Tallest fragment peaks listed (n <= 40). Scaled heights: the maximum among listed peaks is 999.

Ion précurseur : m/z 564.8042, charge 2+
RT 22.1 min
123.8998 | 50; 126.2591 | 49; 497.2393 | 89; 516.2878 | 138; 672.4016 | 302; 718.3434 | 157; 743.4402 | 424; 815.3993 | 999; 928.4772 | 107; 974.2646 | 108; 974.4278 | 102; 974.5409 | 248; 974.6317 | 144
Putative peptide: VTLPSDGLNGR
Reliability: 90%
Modifications: none
Elemental formula: C47H81N15O17
Calculated mass: 1127.5935 Da
Mass error: +0.3 ppm
Explained intensity: 48%
Source protein: DNA-directed RNA polymerase subunit (SS50377_11244, V6LVF5)
Protein's organism: Spironucleus salmonicida
Order taken from the database: V1-T2, S5-D6, G7-R11
Peak annotations: [(516.2878, "y5"), (718.3434, "y7"), (815.3993, "y8"), (928.4772, "y9")]

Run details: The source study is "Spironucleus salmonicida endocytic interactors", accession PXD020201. The sample material stems from Spironucleus salmonicida. Conditions of this sample: extract: native anti-HA co-immunoprecipitation eluate. The proteins had been digested by trypsin. Instrument used: Orbitrap Fusion Lumos.